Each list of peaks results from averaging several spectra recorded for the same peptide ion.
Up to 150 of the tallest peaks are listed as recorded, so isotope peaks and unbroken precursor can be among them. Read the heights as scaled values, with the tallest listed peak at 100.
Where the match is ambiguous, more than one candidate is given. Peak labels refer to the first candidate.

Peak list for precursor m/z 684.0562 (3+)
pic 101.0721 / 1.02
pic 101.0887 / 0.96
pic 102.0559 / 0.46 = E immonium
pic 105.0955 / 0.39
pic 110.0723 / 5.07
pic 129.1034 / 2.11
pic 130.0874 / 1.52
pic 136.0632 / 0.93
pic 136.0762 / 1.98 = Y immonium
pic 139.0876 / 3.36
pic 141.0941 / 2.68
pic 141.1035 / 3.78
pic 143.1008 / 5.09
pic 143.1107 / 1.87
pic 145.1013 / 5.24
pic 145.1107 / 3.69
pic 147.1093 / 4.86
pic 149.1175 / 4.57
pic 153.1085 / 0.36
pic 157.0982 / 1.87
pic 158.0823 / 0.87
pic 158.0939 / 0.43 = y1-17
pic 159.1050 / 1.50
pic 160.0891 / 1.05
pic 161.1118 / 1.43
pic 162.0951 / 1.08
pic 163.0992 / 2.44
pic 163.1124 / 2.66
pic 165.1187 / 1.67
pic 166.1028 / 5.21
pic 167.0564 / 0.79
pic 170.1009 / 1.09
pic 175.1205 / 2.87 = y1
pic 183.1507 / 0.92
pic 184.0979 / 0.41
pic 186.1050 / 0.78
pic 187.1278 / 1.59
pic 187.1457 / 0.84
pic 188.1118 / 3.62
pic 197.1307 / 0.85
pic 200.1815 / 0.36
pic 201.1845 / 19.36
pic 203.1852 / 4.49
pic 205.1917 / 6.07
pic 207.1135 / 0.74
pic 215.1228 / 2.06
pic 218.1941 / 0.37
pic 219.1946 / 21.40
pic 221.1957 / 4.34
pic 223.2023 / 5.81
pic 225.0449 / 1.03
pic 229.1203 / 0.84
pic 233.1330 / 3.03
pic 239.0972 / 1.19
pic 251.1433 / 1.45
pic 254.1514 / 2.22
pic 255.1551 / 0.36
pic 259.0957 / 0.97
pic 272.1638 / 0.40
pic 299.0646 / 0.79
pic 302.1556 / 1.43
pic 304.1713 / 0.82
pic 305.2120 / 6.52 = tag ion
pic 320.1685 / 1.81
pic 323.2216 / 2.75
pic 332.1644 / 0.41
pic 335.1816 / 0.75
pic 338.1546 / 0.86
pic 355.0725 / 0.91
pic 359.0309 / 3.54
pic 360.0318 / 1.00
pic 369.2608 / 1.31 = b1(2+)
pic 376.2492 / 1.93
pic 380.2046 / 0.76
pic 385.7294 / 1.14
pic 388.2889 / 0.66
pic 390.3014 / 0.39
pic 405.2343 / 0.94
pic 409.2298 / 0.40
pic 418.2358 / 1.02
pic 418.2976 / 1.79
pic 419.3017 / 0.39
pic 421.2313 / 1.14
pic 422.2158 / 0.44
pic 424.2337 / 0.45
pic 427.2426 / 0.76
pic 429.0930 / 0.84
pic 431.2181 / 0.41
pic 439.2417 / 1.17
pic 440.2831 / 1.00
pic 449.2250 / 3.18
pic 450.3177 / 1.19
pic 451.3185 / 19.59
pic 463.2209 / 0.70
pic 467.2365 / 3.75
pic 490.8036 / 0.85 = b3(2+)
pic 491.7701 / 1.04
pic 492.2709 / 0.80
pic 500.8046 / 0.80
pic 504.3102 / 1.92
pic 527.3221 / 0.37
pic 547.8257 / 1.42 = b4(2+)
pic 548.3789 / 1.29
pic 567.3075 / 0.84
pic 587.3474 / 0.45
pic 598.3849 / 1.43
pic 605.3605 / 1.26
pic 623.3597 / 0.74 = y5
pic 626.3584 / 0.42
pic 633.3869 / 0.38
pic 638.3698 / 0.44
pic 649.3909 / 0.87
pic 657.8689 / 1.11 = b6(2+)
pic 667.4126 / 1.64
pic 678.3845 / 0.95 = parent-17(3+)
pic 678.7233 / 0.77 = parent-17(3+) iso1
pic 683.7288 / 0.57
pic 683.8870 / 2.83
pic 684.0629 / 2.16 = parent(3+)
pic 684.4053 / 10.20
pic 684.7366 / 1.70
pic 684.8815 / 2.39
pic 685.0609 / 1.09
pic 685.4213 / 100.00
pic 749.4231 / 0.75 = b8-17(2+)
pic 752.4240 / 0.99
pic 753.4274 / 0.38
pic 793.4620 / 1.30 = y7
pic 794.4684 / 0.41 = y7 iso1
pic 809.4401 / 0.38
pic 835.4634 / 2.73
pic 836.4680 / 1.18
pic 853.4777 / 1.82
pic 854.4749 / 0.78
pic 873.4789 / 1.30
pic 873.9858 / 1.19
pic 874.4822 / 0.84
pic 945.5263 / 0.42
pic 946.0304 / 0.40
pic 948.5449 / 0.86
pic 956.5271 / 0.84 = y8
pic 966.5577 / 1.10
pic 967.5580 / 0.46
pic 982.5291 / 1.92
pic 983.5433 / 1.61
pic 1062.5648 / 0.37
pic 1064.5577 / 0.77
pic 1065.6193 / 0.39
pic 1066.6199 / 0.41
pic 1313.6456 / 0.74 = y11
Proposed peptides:
- [+304.2054]-K[+304.2054]ENNYGLSITFR [90%]
PTMs: an iTRAQ 8-plex tag on the N-terminus and an iTRAQ 8-plex tag on K1 | Calculated monoisotopic mass: 2049.1468 Da | Bond coverage: 7 of 11 | Protein: Protein translocase subunit SecD (secD, P0AG90) | Residues: 170-181 | Species: Escherichia coli

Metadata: The material is from Escherichia coli. Tandem mass spectra were obtained by HCD.